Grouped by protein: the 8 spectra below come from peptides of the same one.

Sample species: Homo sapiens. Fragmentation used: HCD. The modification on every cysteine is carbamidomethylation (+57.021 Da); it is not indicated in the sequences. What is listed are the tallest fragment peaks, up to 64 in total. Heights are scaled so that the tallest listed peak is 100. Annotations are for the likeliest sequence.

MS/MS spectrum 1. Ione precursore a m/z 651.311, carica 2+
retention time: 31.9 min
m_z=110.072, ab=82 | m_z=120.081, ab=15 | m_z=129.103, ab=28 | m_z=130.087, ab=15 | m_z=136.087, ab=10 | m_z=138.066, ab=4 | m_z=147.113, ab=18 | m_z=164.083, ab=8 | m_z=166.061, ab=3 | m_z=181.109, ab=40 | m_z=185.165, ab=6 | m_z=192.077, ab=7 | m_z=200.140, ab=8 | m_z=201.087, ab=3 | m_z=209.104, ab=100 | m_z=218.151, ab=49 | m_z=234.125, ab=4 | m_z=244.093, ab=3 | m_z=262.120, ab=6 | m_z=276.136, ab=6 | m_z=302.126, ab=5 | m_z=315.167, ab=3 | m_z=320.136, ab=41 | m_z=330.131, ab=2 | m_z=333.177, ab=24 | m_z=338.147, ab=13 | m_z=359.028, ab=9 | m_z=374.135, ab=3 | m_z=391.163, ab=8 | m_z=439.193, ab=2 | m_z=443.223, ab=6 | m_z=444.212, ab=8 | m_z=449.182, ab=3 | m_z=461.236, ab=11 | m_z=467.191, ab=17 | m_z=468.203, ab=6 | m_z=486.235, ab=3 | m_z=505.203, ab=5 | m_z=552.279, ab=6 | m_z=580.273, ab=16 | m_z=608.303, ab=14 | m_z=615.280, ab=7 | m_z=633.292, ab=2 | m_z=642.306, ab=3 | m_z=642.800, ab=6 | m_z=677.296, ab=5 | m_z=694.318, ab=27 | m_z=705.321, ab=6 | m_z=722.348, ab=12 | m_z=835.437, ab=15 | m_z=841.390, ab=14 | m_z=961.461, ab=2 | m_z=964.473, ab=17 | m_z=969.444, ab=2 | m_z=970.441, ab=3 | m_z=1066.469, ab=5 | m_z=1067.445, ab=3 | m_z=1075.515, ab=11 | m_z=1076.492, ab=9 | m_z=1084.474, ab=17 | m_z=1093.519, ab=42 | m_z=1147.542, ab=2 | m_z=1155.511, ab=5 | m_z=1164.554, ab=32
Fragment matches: 147.11 (y1 +K) | 218.15 (y2 +A) | 333.18 (y3 +D) | 461.24 (y4 +Q) | 608.30 (y5 +F) | 722.35 (y6 +N) | 835.44 (y7 +L) | 964.47 (y8 +E) | 1093.52 (y9 +E) | 1164.55 (y10 +A) | 209.10 (b2 +HA) | 338.15 (b3 +E) | 467.19 (b4 +E) | 580.27 (b5 +L) | 694.32 (b6 +N) | 841.39 (b7 +F) | 969.44 (b8 +Q) | 1084.47 (b9 +D) | 1155.51 (b10 +A) | 129.10 (y1-H2O) | 130.09 (y1-NH3) | 200.14 (y2-H2O) | 315.17 (y3-H2O) | 443.22 (y4-H2O) | 444.21 (y4-NH3) | 705.32 (y6-NH3) | 1075.52 (y9-H2O) | 1076.49 (y9-NH3) | 320.14 (b3-H2O) | 449.18 (b4-H2O) | 677.30 (b6-NH3) | 1066.47 (b9-H2O) | 1067.45 (b9-NH3) | 181.11 (a2) | 439.19 (a4) | 552.28 (a5) | 642.31 (p-H2O(2+)) | 642.80 (p-NH3(2+)) | 201.09 (internal AE) | 234.13 (internal NF-CO) | 244.09 (internal QD) | 262.12 (internal NF) | 276.14 (internal FQ) | 330.13 (internal AEE) | 391.16 (internal FQD) | 505.20 (internal NFQD) | 110.07 (Imm-H) | 120.08 (Imm-F) | 970.44 (b8+i)
Proposed peptide: HAEELNFQDAK (confidence 99%)

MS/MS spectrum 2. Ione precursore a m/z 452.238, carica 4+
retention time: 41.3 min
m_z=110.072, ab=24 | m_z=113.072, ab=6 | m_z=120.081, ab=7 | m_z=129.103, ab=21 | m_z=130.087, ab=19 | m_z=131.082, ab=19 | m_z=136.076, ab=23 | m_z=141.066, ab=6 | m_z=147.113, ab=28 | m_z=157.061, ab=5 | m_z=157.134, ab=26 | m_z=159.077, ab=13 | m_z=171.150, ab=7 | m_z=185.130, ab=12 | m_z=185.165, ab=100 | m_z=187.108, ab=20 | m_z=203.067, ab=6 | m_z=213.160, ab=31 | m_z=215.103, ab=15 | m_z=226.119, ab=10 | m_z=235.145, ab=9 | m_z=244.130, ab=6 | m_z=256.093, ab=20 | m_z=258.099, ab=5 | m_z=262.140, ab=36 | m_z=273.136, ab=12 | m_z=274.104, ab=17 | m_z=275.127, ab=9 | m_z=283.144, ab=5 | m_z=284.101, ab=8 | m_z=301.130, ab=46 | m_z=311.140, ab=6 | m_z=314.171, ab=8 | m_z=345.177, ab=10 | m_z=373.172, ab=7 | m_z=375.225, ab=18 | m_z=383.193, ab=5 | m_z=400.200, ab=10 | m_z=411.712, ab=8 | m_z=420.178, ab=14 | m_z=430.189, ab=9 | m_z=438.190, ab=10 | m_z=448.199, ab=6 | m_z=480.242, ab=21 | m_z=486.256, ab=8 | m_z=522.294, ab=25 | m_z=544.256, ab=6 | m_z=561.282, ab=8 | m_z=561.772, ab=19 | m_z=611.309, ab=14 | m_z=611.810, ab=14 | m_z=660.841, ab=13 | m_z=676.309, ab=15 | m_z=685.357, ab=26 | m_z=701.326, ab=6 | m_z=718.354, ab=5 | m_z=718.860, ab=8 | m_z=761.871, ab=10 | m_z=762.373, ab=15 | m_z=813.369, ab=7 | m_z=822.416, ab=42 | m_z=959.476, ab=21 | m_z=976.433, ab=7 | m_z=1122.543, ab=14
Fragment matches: 147.11 (y1 +K) | 262.14 (y2 +D) | 375.23 (y3 +L) | 522.29 (y4 +F) | 685.36 (y5 +Y) | 822.42 (y6 +H) | 411.71 (y6(2+)) | 959.48 (y7 +H) | 480.24 (y7(2+)) | 1122.54 (y8 +Y) | 561.77 (y8(2+)) | 611.31 (y9(2+) +V) | 660.84 (y10(2+) +V) | 718.35 (y11(2+) +D) | 761.87 (y12(2+) +S) | 213.16 (b2 +VL) | 486.26 (b5 +ASD) | 129.10 (y1-H2O) | 130.09 (y1-NH3) | 244.13 (y2-H2O) | 185.17 (a2) | 131.08 (internal AS-CO) | 141.07 (internal AS-H2O) | 157.13 (internal LA-CO) | 159.08 (internal AS) | 185.13 (internal LA) | 187.11 (internal DV-CO) | 203.07 (internal SD) | 215.10 (internal DV) | 256.09 (internal ASD-H2O) | 273.14 (internal YH-CO) | 274.10 (internal ASD) | 275.13 (internal HH) | 283.14 (internal YF-CO) | 301.13 (internal YH) | 311.14 (internal YF) | 314.17 (internal DVV) | 373.17 (internal ASDV) | 400.20 (internal VYH) | 438.19 (internal YHH) | 448.20 (internal HYF) | 561.28 (internal HYFL) | 110.07 (Imm-H) | 120.08 (Imm-F) | 136.08 (Imm-Y) | 611.81 (y9(2+)+i) | 718.86 (y11(2+)+i) | 762.37 (y12(2+)+i)
Proposed peptide: VLASDVVYHHYFLDK (confidence 99%)

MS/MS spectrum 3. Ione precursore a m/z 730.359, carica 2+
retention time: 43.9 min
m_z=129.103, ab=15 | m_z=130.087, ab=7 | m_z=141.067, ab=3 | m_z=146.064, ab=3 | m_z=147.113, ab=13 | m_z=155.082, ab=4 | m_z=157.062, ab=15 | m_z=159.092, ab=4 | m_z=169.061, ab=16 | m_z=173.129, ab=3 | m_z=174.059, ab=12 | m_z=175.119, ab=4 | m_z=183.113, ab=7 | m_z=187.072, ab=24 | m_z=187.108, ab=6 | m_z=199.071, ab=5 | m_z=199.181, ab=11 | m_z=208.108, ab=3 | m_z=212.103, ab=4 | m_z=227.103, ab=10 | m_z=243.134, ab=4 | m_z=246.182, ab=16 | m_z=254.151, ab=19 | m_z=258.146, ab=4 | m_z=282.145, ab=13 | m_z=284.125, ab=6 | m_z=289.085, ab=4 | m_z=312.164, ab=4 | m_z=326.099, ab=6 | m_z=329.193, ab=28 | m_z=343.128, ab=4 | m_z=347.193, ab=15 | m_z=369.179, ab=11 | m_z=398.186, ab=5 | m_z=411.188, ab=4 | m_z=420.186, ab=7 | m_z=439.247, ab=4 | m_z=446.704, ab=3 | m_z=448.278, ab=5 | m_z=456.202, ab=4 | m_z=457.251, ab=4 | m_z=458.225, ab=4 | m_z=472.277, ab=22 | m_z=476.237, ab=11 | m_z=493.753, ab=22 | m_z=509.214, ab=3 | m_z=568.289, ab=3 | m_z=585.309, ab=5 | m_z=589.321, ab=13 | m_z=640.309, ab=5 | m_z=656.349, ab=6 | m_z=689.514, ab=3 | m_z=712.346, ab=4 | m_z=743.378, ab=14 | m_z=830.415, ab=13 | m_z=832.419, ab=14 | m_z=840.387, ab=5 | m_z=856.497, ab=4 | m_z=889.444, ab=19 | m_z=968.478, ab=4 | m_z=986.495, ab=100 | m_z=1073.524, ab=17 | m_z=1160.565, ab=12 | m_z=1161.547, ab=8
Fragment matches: 147.11 (y1 +K) | 347.19 (y3 +AE) | 476.24 (y4 +E) | 589.32 (y5 +L) | 832.42 (y7 +GW) | 889.44 (y8 +G) | 986.50 (y9 +P) | 493.75 (y9(2+)) | 1073.52 (y10 +S) | 1160.57 (y11 +S) | 187.07 (b2 +EG) | 129.10 (y1-H2O) | 130.09 (y1-NH3) | 258.15 (y2-H2O) | 458.23 (y4-H2O) | 968.48 (y9-H2O) | 169.06 (b2-H2O) | 282.15 (b3-H2O) | 369.18 (b4-H2O) | 155.08 (internal PG) | 212.10 (internal PGG) | 243.13 (internal LE) | 398.19 (internal PGGW) | 640.31 (internal PGGWLE) | 159.09 (Imm-W)
Proposed peptide: EGLSSPGGWLEAEK (confidence 99%)

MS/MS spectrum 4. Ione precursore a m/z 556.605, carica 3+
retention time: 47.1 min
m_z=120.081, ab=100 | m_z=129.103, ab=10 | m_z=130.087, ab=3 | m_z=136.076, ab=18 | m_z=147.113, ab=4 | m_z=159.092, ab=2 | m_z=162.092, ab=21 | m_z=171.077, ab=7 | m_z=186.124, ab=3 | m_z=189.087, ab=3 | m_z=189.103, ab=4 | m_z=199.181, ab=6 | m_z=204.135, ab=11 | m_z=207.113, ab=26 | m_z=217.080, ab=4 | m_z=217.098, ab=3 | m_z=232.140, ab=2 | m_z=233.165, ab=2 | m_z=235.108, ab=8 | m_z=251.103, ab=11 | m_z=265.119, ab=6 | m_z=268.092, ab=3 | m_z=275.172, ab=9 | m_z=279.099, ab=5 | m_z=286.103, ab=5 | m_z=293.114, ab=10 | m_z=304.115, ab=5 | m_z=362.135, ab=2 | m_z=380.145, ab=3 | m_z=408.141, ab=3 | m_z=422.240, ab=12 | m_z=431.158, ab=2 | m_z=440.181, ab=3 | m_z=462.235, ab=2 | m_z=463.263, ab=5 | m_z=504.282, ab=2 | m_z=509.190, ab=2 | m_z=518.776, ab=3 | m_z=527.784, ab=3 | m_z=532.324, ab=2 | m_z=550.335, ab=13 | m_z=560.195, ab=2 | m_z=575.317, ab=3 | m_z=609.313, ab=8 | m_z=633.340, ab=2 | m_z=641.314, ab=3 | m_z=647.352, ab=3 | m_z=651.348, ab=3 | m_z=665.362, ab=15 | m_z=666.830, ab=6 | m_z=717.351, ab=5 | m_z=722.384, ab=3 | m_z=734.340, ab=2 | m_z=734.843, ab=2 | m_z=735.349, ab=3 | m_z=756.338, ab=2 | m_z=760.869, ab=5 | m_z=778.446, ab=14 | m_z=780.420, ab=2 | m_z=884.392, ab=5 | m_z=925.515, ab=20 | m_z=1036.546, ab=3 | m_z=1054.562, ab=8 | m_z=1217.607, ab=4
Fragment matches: 275.17 (y2 +KQ) | 422.24 (y3 +F) | 550.34 (y4 +K) | 665.36 (y5 +D) | 778.45 (y6 +L) | 925.52 (y7 +F) | 463.26 (y7(2+)) | 1054.56 (y8 +E) | 527.78 (y8(2+)) | 609.31 (y9(2+) +Y) | 666.83 (y10(2+) +D) | 717.35 (y11(2+) +T) | 760.87 (y12(2+) +S) | 235.11 (b2 +FS) | 532.32 (y4-H2O) | 647.35 (y5-H2O) | 1036.55 (y8-H2O) | 518.78 (y8-H2O(2+)) | 217.10 (b2-H2O) | 207.11 (a2) | 171.08 (internal ST-H2O) | 189.09 (internal ST) | 251.10 (internal DY-CO) | 265.12 (internal YE-CO) | 279.10 (internal DY) | 286.10 (internal STD-H2O) | 293.11 (internal YE) | 304.12 (internal STD) | 362.14 (internal TDY-H2O) | 380.15 (internal TDY) | 408.14 (internal DYE) | 440.18 (internal YEF) | 504.28 (internal FLDK) | 509.19 (internal TDYE) | 120.08 (Imm-F) | 136.08 (Imm-Y)
Proposed peptide: FSTDYEFLDKFKQ (confidence 99%)

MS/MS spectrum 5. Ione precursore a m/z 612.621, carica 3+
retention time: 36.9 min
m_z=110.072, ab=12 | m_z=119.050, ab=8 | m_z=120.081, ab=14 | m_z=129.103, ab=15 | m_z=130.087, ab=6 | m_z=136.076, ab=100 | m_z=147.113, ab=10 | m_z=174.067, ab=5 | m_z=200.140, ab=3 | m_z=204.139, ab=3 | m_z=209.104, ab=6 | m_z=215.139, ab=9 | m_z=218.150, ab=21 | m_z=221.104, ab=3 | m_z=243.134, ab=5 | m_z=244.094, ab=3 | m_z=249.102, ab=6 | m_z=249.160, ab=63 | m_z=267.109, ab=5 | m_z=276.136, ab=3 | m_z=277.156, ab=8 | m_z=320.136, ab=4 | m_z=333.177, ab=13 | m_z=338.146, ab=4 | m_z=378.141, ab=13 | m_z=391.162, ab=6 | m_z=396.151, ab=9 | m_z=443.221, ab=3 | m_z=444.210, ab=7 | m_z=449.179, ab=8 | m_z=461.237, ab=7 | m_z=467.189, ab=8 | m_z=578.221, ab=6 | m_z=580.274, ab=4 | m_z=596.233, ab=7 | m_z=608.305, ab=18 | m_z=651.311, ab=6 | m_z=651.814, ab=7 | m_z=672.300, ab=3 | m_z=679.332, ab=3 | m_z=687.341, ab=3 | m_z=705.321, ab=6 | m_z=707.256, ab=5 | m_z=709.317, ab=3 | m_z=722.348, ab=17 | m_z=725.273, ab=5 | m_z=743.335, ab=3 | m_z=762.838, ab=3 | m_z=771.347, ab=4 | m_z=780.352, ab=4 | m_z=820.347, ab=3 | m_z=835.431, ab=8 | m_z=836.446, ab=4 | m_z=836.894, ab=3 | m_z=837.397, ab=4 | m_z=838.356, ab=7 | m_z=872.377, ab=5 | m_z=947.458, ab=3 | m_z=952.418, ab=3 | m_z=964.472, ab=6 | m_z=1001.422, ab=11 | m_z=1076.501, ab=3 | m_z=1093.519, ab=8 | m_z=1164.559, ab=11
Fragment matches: 147.11 (y1 +K) | 218.15 (y2 +A) | 333.18 (y3 +D) | 461.24 (y4 +Q) | 608.31 (y5 +F) | 722.35 (y6 +N) | 835.43 (y7 +L) | 964.47 (y8 +E) | 1093.52 (y9 +E) | 1164.56 (y10 +A) | 651.31 (y11(2+) +H) | 780.35 (y13(2+) +EE) | 836.89 (y14(2+) +L) | 277.16 (b2 +YL) | 672.30 (b5 +EEH) | 743.34 (b6 +A) | 872.38 (b7 +E) | 1001.42 (b8 +E) | 129.10 (y1-H2O) | 130.09 (y1-NH3) | 200.14 (y2-H2O) | 443.22 (y4-H2O) | 444.21 (y4-NH3) | 705.32 (y6-NH3) | 1076.50 (y9-NH3) | 771.35 (y13-H2O(2+)) | 249.16 (a2) | 209.10 (internal HA) | 215.14 (internal LE-CO) | 243.13 (internal LE) | 244.09 (internal QD) | 267.11 (internal EH) | 276.14 (internal FQ) | 320.14 (internal EHA-H2O) | 338.15 (internal EHA) | 378.14 (internal EEH-H2O) | 391.16 (internal FQD) | 396.15 (internal EEH) | 467.19 (internal EEHA) | 110.07 (Imm-H) | 120.08 (Imm-F) | 136.08 (Imm-Y) | 651.81 (y11(2+)+i) | 837.40 (y14(2+)+i)
Proposed peptide: YLEEHAEELNFQDAK (confidence 99%)

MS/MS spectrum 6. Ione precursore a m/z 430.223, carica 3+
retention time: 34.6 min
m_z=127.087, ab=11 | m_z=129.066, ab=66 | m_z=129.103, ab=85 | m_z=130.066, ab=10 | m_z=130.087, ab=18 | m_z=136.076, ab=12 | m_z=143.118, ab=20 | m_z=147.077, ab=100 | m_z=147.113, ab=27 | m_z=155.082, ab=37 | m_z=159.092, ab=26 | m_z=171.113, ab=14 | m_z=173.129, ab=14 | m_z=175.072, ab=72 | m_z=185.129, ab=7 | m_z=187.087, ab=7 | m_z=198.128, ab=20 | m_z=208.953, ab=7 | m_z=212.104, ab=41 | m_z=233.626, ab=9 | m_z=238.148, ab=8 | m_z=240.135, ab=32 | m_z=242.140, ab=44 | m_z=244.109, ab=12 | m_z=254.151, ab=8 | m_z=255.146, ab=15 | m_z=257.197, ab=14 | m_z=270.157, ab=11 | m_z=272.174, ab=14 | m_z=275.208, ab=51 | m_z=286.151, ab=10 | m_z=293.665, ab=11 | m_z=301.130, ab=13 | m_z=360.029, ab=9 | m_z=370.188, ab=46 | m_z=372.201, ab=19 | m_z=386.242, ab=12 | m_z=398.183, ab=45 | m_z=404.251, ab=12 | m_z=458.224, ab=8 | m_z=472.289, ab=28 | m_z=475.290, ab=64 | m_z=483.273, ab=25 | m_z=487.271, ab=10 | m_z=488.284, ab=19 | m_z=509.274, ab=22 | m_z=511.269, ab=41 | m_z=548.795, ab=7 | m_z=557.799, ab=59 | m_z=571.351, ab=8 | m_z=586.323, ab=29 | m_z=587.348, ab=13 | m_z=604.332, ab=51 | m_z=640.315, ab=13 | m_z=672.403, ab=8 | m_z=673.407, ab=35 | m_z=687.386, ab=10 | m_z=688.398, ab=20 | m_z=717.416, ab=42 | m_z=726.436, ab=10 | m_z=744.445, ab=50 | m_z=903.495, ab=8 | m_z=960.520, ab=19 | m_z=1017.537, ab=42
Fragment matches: 147.11 (y1 +K) | 275.21 (y2 +K) | 404.25 (y3 +E) | 475.29 (y4 +A) | 238.15 (y4(2+)) | 604.33 (y5 +E) | 717.42 (y6 +L) | 903.50 (y7 +W) | 960.52 (y8 +G) | 1017.54 (y9 +G) | 509.27 (y9(2+)) | 557.80 (y10(2+) +P) | 372.20 (y10(3+)) | 175.07 (b2 +SS) | 129.10 (y1-H2O) | 130.09 (y1-NH3) | 257.20 (y2-H2O) | 386.24 (y3-H2O) | 586.32 (y5-H2O) | 293.67 (y5-H2O(2+)) | 548.80 (y10-H2O(2+)) | 147.08 (a2) | 127.09 (internal PG-CO) | 155.08 (internal PG) | 212.10 (internal PGG) | 244.11 (internal GW) | 301.13 (internal GGW) | 398.18 (internal PGGW) | 458.22 (internal EAEK) | 511.27 (internal PGGWL) | 640.32 (internal PGGWLE) | 159.09 (Imm-W)
Proposed peptide: SSPGGWLEAEKK (confidence 99%)

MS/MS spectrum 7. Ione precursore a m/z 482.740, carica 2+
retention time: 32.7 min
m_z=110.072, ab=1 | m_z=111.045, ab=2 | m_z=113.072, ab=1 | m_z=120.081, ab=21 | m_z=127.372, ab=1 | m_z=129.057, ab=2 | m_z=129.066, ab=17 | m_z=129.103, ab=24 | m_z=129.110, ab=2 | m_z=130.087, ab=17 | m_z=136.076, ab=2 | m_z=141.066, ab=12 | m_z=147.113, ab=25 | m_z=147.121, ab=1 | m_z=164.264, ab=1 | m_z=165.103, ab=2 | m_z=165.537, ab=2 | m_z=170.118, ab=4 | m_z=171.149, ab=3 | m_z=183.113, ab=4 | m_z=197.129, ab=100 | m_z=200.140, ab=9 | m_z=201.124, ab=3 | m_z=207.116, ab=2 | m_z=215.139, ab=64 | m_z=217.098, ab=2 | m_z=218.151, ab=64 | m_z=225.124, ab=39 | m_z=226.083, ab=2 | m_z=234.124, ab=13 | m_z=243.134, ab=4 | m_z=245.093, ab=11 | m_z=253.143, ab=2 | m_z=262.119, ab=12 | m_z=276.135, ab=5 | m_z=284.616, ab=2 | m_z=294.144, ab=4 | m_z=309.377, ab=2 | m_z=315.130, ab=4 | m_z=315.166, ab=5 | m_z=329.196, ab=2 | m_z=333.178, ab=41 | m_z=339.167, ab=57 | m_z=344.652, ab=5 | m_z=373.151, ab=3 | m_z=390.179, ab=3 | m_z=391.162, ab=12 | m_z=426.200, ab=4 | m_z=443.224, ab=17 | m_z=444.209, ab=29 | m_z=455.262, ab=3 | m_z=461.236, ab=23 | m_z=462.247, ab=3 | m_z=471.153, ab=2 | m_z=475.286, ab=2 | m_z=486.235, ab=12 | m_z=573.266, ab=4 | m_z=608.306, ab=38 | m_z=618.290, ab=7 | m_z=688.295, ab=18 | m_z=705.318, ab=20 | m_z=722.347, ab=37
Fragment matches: 147.11 (y1 +K) | 218.15 (y2 +A) | 333.18 (y3 +D) | 461.24 (y4 +Q) | 608.31 (y5 +F) | 722.35 (y6 +N) | 243.13 (b2 +EL) | 129.10 (y1-H2O) | 130.09 (y1-NH3) | 200.14 (y2-H2O) | 201.12 (y2-NH3) | 315.17 (y3-H2O) | 443.22 (y4-H2O) | 444.21 (y4-NH3) | 705.32 (y6-NH3) | 225.12 (b2-H2O) | 339.17 (b3-H2O) | 486.24 (b4-H2O) | 215.14 (a2) | 234.12 (internal NF-CO) | 262.12 (internal NF) | 276.14 (internal FQ) | 315.13 (internal QDA) | 390.18 (internal NFQ) | 391.16 (internal FQD) | 120.08 (Imm-F)
Proposed peptide: ELNFQDAK (confidence 99%)

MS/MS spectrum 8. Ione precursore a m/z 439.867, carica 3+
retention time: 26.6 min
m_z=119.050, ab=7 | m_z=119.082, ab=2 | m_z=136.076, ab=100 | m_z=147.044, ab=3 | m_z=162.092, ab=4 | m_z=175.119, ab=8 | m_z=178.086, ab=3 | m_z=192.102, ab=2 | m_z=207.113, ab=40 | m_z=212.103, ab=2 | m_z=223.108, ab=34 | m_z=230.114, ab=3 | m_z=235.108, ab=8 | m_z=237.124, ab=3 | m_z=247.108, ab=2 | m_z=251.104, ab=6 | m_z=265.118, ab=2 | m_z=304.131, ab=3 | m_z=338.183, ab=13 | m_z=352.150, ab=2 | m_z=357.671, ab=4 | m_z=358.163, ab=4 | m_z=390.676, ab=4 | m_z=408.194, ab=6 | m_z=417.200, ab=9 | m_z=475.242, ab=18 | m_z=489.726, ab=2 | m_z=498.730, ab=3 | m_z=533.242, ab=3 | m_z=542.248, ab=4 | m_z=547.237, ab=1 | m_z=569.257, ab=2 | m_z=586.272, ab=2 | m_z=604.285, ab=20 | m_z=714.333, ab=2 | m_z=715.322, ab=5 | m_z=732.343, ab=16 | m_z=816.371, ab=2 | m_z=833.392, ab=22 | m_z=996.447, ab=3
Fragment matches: 175.12 (y1 +R) | 338.18 (y2 +Y) | 475.24 (y3 +H) | 604.29 (y4 +E) | 732.34 (y5 +Q) | 833.39 (y6 +T) | 417.20 (y6(2+)) | 996.45 (y7 +Y) | 498.73 (y7(2+)) | 542.25 (y8(2+) +S) | 235.11 (b2 +YA) | 586.27 (y4-H2O) | 714.33 (y5-H2O) | 715.32 (y5-NH3) | 357.67 (y5-H2O(2+)) | 358.16 (y5-NH3(2+)) | 816.37 (y6-NH3) | 408.19 (y6-H2O(2+)) | 489.73 (y7-H2O(2+)) | 533.24 (y8-H2O(2+)) | 569.26 (y9-NH3(2+)) | 304.13 (b3-H2O) | 207.11 (a2) | 212.10 (internal TQ-H2O) | 223.11 (internal SY-CO) | 230.11 (internal TQ) | 237.12 (internal YT-CO) | 247.11 (internal YT-H2O) | 251.10 (internal SY) | 265.12 (internal YT) | 352.15 (internal SYT) | 136.08 (Imm-Y)
Proposed peptide: YASYTQEHYR (confidence 99%)

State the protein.
Protein-lysine methyltransferase METTL21C (METTL21C, Q5VZV1).

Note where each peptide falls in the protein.
EGLSSPGGWLEAEK (16-29), SSPGGWLEAEKK (19-30), YASYTQEHYR (63-72), YLEEHAEELNFQDAK (101-115), HAEELNFQDAK (105-115), ELNFQDAK (108-115), VLASDVVYHHYFLDK (190-204), FSTDYEFLDKFKQ (227-239).

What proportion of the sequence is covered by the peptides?
They cover 26% of the protein, 68 of its 264 residues.